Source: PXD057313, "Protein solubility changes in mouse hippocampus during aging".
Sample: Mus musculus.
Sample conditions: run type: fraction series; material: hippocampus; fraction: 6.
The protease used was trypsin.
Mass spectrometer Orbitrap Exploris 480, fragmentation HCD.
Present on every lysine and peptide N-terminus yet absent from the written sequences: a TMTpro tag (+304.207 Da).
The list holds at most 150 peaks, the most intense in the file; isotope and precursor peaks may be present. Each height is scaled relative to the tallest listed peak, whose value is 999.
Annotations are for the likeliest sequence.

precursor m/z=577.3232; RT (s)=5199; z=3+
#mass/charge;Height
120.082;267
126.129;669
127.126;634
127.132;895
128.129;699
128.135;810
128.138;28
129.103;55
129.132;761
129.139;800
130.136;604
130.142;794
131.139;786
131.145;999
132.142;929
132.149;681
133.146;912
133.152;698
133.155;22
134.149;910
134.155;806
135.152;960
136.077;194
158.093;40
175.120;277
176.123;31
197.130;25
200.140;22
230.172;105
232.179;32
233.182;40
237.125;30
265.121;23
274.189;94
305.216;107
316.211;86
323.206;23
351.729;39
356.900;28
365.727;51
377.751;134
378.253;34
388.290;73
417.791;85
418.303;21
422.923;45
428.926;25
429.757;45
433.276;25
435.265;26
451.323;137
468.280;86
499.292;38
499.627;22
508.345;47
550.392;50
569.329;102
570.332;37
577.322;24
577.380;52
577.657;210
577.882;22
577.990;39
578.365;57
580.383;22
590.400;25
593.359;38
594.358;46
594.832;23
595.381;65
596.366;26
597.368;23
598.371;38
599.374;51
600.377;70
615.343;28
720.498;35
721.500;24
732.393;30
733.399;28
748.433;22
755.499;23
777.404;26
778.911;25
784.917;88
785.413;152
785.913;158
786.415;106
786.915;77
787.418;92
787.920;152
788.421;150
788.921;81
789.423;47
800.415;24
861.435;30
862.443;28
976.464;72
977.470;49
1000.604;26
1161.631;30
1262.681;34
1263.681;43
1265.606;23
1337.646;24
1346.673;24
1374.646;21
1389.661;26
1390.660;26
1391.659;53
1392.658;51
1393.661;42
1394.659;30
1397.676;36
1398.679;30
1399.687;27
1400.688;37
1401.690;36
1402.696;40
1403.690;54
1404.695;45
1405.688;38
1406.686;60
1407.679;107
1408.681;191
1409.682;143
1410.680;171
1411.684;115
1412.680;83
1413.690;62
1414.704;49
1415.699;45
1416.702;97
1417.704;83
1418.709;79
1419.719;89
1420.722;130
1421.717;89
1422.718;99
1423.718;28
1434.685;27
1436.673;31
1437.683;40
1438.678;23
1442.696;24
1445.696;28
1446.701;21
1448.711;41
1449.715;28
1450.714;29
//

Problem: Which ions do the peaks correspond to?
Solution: 131.145 reporter; 135.152 reporter; 132.142 reporter; 133.146 reporter; 134.149 reporter; 127.132 reporter; 128.135 reporter; 134.155 reporter; 129.139 reporter; 130.142 reporter; 131.139 reporter; 129.132 reporter; 128.129 reporter; 133.152 reporter; 132.149 reporter; 126.129 reporter; 127.126 reporter; 130.136 reporter; 175.120 y1; 120.082 F immonium; 136.077 Y immonium; 377.751 y3^2; 305.216 cleaved tag; 569.329 b2; 468.280 b1; 976.464 b5; 977.470 b5 iso1; 1263.681 y7 iso1; 158.093 y1-17; 570.332 b2 iso1; 1262.681 y7; 378.253 y3^2 iso1; 176.123 y1 iso1; 732.393 b3; 1161.631 y6; 861.435 b4; 128.138 reporter; 733.399 b3 iso1; 862.443 b4 iso1; 435.265 y4^2; 590.400 y2-17; 577.322 p^3; 133.155 reporter

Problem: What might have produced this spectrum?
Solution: YTYEDFKR (99%)

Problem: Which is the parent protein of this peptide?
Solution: Receptor-type tyrosine-protein phosphatase eta (Ptprj, Q64455), residues 770 to 777.

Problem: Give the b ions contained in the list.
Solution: b1, b2, b3, b4 and b5.

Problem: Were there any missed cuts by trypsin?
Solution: Missed cleavage count: 1; located after K7.

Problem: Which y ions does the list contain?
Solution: y1, y3, y4, y6 and y7.